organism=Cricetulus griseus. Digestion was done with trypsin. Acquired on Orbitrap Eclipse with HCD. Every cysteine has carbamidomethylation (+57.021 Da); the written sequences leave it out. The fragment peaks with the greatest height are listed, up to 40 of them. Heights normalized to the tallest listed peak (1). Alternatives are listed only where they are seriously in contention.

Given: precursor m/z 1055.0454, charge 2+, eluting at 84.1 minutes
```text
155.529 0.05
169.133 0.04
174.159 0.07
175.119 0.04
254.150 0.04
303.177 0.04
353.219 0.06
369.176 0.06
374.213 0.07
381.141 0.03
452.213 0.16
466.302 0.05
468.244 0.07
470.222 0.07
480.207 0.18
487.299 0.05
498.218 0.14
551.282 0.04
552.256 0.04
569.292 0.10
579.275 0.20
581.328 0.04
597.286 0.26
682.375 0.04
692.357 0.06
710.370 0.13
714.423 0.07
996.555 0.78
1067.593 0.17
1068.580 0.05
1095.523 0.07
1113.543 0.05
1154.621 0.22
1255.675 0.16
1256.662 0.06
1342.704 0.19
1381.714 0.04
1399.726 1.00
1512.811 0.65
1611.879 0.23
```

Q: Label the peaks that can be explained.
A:
y15	1399.73
y10	996.56
y16	1512.81
b6	597.29
y17	1611.88
y12	1154.62
b6-H2O	579.28
y14	1342.70
b5-H2O	480.21
y11	1067.59
y13	1255.68
b5	498.22
b7	710.37
a6	569.29
y3	374.21
b12-H2O	1095.52
y7	714.42
a5	470.22
b7-H2O	692.36
internal DGPV	369.18
internal GPVV	353.22
b12	1113.54
y4	487.30
internal PVVIG	466.30
a7	682.38
y2	303.18
internal GPV	254.15
y1	175.12
y15-H2O	1381.71
b4-H2O	381.14

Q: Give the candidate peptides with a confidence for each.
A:
#1 EDGPVVIGSTSAPGQGGILAQR (confidence 0.99)

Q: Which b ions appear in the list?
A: b5, b6, b7 and b12.